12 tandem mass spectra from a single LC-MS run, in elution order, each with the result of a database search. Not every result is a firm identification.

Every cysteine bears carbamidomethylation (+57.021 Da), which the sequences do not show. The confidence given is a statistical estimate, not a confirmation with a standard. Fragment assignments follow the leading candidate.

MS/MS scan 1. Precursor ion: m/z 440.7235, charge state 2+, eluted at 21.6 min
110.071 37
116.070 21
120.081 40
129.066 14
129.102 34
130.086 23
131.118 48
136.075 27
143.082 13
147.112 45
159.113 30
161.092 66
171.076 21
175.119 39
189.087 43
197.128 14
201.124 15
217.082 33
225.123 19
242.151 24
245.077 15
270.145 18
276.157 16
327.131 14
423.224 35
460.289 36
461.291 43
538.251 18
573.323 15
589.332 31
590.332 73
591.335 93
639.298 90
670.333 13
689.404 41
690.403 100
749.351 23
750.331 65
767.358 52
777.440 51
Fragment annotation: 147.112 -> y1, 276.157 -> y2, 423.224 -> y3, 538.251 -> y4, 639.298 -> y5, 767.358 -> y6, 242.151 -> b2, 129.102 -> y1-18, 130.086 -> y1-17, 749.351 -> y6-18, 750.331 -> y6-17, 225.123 -> b2-17, 120.081 -> imm F
Candidate: IQTDFEK
ID confidence: 0.98
Error: -1.5 ppm; Intensity explained: 33%; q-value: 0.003; Protein: Splicing factor 3A subunit 3 (Sf3a3, Q9D554); Organism: Mus musculus; Neutral mass: 879.432 Da; Residues whose order the peaks leave open: none

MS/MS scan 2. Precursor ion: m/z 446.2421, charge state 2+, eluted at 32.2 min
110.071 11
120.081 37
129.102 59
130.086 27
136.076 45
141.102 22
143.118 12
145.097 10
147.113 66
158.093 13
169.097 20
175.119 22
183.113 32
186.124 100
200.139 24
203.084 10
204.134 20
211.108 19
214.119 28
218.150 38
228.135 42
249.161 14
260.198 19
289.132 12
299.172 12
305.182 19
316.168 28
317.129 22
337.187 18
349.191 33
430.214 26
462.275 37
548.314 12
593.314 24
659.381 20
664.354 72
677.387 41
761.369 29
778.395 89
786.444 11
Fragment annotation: 147.113 -> y1, 218.150 -> y2, 349.191 -> y3, 462.275 -> y4, 593.314 -> y5, 664.354 -> y6, 778.395 -> y7, 228.135 -> b2, 299.172 -> b3, 430.214 -> b4, 129.102 -> y1-18, 130.086 -> y1-17, 761.369 -> y7-17, 211.108 -> b2-17, 200.139 -> a2, 203.084 -> internal-AM, 316.168 -> internal-AML, 317.129 -> internal-NAM
Candidate: INAMLMAK
ID confidence: 0.99
Error: -2.4 ppm; Intensity explained: 55%; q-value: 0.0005; Neutral mass: 890.470 Da; Residues whose order the peaks leave open: none

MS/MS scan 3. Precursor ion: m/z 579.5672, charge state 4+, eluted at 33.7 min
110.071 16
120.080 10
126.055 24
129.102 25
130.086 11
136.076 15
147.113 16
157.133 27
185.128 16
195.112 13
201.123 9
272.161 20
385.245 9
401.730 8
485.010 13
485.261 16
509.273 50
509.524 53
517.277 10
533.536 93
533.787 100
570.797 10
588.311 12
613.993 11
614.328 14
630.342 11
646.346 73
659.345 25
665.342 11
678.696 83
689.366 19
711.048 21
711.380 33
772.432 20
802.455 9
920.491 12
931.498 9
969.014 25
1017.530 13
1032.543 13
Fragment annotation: 147.113 -> y1, 689.366 -> y7, 802.455 -> y8, 401.730 -> y8^2, 931.498 -> y9, 1032.543 -> y10, 630.342 -> y12^2, 920.491 -> y17^2, 613.993 -> y17^3, 969.014 -> y18^2, 646.346 -> y18^3, 678.696 -> y19^3, 509.273 -> y19^4, 711.048 -> y20^3, 533.536 -> y20^4, 185.128 -> b2, 129.102 -> y1-18, 130.086 -> y1-17, 157.133 -> a2, 509.524 -> y19^4 isotope, 533.787 -> y20^4 isotope, 614.328 -> y17^3 isotope, 711.380 -> y20^3 isotope
Candidate: LAPPPPRTPEQVTEIANRGGSK
ID confidence: 0.90
Error: +0.2 ppm; Intensity explained: 75%; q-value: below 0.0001; Protein: Mitochondrial import inner membrane translocase subunit TIM50 (Timm50, Q9D880); Organism: Mus musculus; Neutral mass: 2314.240 Da; Residues whose order the peaks leave open: L1-A2, P6-E10, Q11-V12, A16-S21

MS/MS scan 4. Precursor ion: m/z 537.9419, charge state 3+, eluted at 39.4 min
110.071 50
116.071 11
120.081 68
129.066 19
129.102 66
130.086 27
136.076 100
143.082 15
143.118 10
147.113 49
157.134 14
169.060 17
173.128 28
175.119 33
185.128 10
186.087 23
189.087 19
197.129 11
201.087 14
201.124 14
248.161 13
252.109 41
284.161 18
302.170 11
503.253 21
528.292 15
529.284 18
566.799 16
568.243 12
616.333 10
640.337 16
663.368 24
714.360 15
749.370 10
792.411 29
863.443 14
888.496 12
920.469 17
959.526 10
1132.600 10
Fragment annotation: 147.113 -> y1, 1132.600 -> y10, 566.799 -> y10^2, 640.337 -> y11^2, 186.087 -> b2, 129.102 -> y1-18, 130.086 -> y1-17, 169.060 -> b2-17, 120.081 -> imm F
Candidate: GQFFTDSNGREILK
ID confidence: 0.90
Error: -0.9 ppm; Intensity explained: 31%; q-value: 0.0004; Protein: Lysosomal alpha-mannosidase (Man2b1, O09159); Organism: Mus musculus; Neutral mass: 1610.804 Da; Residues whose order the peaks leave open: G1-Q2, T5-L13

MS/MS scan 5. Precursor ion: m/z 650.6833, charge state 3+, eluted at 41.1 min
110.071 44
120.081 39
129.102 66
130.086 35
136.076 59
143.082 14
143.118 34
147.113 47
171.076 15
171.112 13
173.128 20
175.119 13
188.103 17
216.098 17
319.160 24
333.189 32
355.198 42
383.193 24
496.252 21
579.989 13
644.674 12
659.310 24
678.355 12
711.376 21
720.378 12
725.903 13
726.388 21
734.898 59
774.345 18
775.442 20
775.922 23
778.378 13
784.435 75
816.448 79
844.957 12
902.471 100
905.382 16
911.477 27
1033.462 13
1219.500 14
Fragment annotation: 147.113 -> y1, 319.160 -> y3, 678.355 -> y12^2, 734.898 -> y13^2, 784.435 -> y14^2, 579.989 -> y16^3, 383.193 -> b4, 816.448 -> b15^2, 844.957 -> b16^2, 902.471 -> b17^2, 129.102 -> y1-18, 130.086 -> y1-17, 726.388 -> y13-17^2, 775.922 -> y14-17^2, 355.198 -> a4, 143.118 -> internal-GI-28, 171.112 -> internal-GI
Candidate: [Gln->pyro-Glu]-QTGIVLNRPVLRGEDGDK
ID confidence: 0.90
Error: -2.5 ppm; Intensity explained: 58%; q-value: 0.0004; Neutral mass: 1949.028 Da; Residues whose order the peaks leave open: Q1-T2, G3-I4, N7-D15

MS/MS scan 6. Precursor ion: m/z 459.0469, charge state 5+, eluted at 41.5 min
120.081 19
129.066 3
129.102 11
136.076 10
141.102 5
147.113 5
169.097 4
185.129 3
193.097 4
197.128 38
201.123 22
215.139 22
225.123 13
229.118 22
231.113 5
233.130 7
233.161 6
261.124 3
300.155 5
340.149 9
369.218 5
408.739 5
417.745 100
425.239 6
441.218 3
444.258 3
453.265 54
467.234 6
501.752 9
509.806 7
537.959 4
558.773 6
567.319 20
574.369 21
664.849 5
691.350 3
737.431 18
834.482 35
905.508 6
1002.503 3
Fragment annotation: no assignments
Candidate: no reliable match
Neutral mass: 2290.198 Da

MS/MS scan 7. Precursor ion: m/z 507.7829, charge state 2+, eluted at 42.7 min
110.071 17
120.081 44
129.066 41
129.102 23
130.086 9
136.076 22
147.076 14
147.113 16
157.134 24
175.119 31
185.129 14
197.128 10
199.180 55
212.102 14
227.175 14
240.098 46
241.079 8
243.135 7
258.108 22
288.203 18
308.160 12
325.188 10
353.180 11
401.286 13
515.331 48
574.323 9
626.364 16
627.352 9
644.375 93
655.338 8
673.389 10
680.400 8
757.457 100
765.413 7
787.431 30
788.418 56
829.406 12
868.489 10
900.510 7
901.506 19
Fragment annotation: 175.119 -> y1, 288.203 -> y2, 401.286 -> y3, 515.331 -> y4, 644.375 -> y5, 757.457 -> y6, 258.108 -> b2, 626.364 -> y5-18, 627.352 -> y5-17, 868.489 -> y7-17, 240.098 -> b2-18, 241.079 -> b2-17, 353.180 -> b3-18, 199.180 -> internal-LL-28, 227.175 -> internal-LL, 243.135 -> internal-IE
Candidate: EQIENLLR
ID confidence: 0.98
Error: +0.7 ppm; Intensity explained: 53%; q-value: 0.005; Neutral mass: 1013.551 Da; Residues whose order the peaks leave open: E1-Q2

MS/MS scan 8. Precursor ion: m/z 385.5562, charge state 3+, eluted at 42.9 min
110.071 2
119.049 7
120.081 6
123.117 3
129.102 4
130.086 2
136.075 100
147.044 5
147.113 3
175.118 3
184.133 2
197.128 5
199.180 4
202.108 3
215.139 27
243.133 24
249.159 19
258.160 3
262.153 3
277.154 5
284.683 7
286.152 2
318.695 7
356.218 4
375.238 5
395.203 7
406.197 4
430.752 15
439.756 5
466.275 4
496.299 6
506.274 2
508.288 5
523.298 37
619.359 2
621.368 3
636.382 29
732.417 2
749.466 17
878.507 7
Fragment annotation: 147.113 -> y1, 466.275 -> y3, 523.298 -> y4, 262.153 -> y4^2, 636.382 -> y5, 318.695 -> y5^2, 749.466 -> y6, 375.238 -> y6^2, 878.507 -> y7, 439.756 -> y7^2, 496.299 -> y8^2, 277.154 -> b2, 406.197 -> b3, 129.102 -> y1-18, 130.086 -> y1-17, 506.274 -> y4-17, 619.359 -> y5-17, 430.752 -> y7-18^2, 249.159 -> a2, 215.139 -> internal-LE-28, 243.133 -> internal-LE, 356.218 -> internal-LEL, 136.075 -> imm Y
Candidate: YLELLGYRK
ID confidence: 0.99
Error: -2.4 ppm; Intensity explained: 83%; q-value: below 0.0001; Neutral mass: 1153.647 Da; Residues whose order the peaks leave open: Y7-R8

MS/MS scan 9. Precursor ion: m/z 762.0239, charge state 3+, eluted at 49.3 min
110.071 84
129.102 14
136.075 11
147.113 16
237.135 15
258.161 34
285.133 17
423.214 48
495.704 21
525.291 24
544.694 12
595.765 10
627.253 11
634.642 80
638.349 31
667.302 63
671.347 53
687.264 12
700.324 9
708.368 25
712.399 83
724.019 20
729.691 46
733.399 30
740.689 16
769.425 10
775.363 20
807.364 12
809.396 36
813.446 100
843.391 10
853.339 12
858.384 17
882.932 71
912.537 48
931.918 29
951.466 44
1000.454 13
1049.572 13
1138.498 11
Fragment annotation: 147.113 -> y1, 807.364 -> y13^2, 671.347 -> b6, 129.102 -> y1-18, 775.363 -> y13-64^2, 740.689 -> parent-64^3, 110.071 -> imm H
Candidate: ALSQRDPPHNNFFFFDGM[Oxidation]K
ID confidence: 0.60
Neutral mass: 2283.050 Da

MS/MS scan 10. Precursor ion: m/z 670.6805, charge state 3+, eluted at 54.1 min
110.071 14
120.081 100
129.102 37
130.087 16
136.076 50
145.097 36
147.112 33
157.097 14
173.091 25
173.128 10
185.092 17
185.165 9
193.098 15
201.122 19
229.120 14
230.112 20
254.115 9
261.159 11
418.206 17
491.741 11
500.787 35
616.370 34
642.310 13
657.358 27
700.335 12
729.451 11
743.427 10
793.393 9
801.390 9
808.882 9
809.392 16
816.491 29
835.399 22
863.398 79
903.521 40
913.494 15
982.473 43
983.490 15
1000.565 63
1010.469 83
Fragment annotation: 147.112 -> y1, 616.370 -> y6, 729.451 -> y7, 816.491 -> y8, 903.521 -> y9, 1000.565 -> y10, 500.787 -> y10^2, 700.335 -> b7, 863.398 -> b8, 1010.469 -> b9, 129.102 -> y1-18, 130.087 -> y1-17, 982.473 -> a9, 157.097 -> internal-VG, 173.128 -> internal-SL-28, 185.092 -> internal-PS, 201.122 -> internal-SL, 120.081 -> imm F, 136.076 -> imm Y
Candidate: TGNDRVGYFPSSLGEAIVK
ID confidence: 0.90
Error: -1.1 ppm; Intensity explained: 69%; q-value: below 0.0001; Neutral mass: 2009.020 Da; Residues whose order the peaks leave open: T1-G7, G14-V18

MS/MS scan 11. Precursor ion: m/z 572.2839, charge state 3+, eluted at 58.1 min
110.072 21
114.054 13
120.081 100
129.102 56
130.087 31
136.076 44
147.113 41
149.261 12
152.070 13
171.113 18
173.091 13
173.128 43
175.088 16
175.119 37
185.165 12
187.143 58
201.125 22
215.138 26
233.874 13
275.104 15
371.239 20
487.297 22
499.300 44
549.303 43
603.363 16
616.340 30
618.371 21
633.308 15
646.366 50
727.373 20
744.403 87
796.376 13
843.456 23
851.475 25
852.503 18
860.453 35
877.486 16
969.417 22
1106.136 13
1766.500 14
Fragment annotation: no assignments
Candidate: unassigned
Neutral mass: 1713.830 Da

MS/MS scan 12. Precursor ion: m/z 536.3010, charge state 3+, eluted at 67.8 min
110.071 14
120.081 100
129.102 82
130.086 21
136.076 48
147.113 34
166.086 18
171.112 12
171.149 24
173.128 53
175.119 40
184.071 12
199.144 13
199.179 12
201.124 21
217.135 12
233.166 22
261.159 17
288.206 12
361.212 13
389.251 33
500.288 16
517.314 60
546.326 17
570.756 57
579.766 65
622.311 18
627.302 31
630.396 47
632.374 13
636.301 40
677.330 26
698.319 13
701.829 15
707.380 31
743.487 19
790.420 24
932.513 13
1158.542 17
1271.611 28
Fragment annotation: no assignments
Candidate: unidentified
Neutral mass: 1605.881 Da

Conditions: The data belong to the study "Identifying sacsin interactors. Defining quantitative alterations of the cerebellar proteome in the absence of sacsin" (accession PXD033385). Species listed for the study: Homo sapiens and Mus musculus. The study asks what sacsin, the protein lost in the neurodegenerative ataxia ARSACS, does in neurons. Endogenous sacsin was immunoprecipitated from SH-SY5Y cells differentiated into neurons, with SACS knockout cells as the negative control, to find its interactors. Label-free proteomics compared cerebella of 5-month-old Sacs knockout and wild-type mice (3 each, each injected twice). Conditions of this sample: strain: C57BL/6; material: cerebellum; genotype: Sacs knockout; extract: whole tissue lysate (8 M urea); method: Orbitrap Exploris 480. Peptides were produced with trypsin as the protease. Peptide fragmentation: HCD.